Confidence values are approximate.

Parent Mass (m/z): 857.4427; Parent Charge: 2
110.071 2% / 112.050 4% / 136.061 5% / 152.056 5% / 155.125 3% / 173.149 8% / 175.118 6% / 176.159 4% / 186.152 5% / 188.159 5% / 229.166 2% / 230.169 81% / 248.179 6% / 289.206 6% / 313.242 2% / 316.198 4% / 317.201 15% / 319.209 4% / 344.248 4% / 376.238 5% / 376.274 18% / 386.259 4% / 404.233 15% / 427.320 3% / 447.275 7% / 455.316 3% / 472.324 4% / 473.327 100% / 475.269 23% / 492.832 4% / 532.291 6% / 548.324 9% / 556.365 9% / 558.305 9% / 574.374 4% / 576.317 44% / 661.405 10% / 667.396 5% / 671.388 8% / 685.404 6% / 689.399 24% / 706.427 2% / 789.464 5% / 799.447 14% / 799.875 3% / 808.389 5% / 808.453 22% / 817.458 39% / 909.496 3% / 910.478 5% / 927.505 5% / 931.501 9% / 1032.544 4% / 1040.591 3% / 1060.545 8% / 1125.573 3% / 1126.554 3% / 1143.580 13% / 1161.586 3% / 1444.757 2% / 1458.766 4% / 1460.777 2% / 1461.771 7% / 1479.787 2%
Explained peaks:
  376.27 y1+
  473.33 y2+
  317.20 b1+
  404.23 b2+
  475.27 b3+
  576.32 b4+
  689.40 b5+
  817.46 b6+
  931.50 b7+
  1060.55 b8+
  455.32 y2-H2O+
  556.37 y3-H3PO4+
  685.40 y4-H3PO4+
  927.51 y6-H3PO4+
  1040.59 y7-H3PO4+
  558.31 b4-H2O+
  671.39 b5-H2O+
  799.45 b6-H2O+
  1143.58 b9-H3PO4+
  289.21 a1+
  376.24 a2+
  447.28 a3+
  548.32 a4+
  661.41 a5+
  789.46 a6+
  1032.54 a8+
  808.45 p-H3PO4++
  230.17 cleaved tag
Interpretation: (+229.16)-SSATIQNET(+79.97)PK(+229.16)
Confidence in the match: 99%
PTMs: a TMT 6/10/11-plex tag on the N-terminus, phosphorylation on T9 and a TMT 6/10/11-plex tag on K11
Mass error: -2.5 ppm
Bonds covered: 10 of 10
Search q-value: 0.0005
Protein: Protein FAM76B (FAM76B, Q5HYJ3)
Residues: 207-217
Measured neutral mass: 1712.871 Da
Order not shown by the fragments: none

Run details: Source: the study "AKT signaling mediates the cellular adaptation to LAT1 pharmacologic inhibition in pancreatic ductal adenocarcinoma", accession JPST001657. Organism: Homo sapiens. Enzyme: trypsin. The instrument in this experiment was Q Exactive.